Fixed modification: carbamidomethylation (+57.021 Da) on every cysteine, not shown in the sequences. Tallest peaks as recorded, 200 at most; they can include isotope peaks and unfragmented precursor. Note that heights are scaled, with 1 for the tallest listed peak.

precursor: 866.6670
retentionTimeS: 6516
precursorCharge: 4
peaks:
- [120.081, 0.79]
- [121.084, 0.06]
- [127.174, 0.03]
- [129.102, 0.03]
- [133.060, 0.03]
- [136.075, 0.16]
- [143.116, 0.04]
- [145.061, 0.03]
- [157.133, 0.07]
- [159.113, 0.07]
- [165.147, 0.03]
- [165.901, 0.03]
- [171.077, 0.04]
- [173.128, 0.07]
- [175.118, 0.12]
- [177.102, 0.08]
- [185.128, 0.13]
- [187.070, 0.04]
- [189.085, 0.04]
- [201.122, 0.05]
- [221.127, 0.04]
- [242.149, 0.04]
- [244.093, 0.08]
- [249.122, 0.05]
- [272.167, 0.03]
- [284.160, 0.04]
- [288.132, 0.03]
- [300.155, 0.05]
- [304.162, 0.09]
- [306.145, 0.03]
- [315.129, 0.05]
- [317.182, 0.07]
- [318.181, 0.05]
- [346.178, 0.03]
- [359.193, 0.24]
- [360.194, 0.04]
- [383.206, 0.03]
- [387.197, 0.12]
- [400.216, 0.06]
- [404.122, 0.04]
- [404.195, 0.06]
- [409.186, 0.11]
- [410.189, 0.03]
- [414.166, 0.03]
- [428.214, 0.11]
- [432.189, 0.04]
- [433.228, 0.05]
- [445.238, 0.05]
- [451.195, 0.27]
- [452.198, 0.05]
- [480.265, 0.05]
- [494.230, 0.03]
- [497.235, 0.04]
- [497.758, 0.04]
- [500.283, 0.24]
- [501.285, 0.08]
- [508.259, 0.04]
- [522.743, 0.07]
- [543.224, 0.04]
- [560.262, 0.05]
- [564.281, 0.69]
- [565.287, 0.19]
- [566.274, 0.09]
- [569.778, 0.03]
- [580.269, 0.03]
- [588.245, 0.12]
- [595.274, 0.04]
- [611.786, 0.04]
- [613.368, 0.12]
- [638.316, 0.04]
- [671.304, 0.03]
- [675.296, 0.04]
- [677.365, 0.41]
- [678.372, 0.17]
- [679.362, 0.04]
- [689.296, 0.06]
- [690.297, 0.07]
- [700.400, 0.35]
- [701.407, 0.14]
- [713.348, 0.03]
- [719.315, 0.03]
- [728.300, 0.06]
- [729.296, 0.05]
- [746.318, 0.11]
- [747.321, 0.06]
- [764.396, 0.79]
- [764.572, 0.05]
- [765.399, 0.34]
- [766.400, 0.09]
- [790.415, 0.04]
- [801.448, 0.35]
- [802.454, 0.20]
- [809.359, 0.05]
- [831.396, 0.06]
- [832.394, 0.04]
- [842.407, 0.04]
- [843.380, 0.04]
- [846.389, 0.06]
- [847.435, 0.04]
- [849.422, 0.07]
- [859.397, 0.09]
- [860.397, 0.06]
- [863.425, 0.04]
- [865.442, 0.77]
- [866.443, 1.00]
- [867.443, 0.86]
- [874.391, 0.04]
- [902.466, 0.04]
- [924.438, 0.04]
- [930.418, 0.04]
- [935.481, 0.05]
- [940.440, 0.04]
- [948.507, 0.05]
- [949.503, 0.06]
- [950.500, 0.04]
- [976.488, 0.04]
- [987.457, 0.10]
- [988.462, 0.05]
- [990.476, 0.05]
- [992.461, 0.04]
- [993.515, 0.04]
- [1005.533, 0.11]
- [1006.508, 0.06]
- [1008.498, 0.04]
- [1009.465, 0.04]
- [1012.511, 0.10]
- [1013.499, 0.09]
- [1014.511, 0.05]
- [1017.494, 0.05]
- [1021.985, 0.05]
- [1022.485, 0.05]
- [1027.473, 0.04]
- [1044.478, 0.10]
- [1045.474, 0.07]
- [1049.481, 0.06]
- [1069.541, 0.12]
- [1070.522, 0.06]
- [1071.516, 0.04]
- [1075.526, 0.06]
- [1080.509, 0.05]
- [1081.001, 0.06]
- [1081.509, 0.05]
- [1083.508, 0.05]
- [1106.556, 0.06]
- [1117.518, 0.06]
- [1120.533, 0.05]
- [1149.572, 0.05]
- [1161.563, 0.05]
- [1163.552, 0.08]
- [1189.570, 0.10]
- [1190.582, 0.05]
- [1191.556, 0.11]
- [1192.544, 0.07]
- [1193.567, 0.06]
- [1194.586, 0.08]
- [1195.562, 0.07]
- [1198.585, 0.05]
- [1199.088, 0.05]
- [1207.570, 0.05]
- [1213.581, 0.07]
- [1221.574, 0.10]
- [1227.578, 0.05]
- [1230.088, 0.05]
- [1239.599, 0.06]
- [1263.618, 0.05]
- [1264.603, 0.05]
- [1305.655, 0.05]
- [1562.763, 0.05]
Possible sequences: not identified
Neutral mass: 3462.639 Da

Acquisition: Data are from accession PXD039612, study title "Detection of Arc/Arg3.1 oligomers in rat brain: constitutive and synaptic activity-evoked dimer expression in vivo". Species sampled: Rattus norvegicus. The digest was prepared with trypsin. Instrument = Orbitrap Exploris 480; fragmentation = HCD.